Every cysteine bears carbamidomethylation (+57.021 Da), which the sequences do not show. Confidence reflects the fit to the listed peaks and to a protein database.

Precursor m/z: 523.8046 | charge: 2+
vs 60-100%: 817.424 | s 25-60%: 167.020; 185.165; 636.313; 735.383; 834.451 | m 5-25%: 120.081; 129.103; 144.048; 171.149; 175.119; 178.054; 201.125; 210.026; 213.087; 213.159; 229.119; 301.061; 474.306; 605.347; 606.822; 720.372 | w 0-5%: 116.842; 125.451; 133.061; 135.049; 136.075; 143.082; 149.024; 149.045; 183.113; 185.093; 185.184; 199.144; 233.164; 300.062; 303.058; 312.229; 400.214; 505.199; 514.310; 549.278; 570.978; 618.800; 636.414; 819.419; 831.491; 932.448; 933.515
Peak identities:
  171.149 int VV-CO
  175.119 y(1)
  185.165 a(2)
  199.144 int VV
  213.159 b(2)
  312.229 b(3)
  549.278 y(4)
  636.313 y(5)
  735.383 y(6)
  817.424 y(7)-NH3
  834.451 y(7)
  933.515 y(8)
Top hit: LVVVSCLTR
Estimated confidence: very high, 99%
Calculated monoisotopic mass: 1045.5954 Da
Error: -0.7 ppm
Explained intensity: 55%
Cleavages seen: 6 of 8
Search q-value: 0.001
Organism: Homo sapiens
Measured neutral mass: 1045.595 Da
Cleavage: one end was not made by the enzyme
Order taken from the database: C6-T8

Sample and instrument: The sample was prepared from Homo sapiens. The sample: strain: HEK293T; material: cell lysate immunoprecipitate; genotype: overexpression of tagged ZMYND8, ubiquitin and SPOP. For digestion, trypsin was used. Instrument used: LTQ Orbitrap Elite. Fragments with a clear isotope pattern were recalculated as singly charged ions.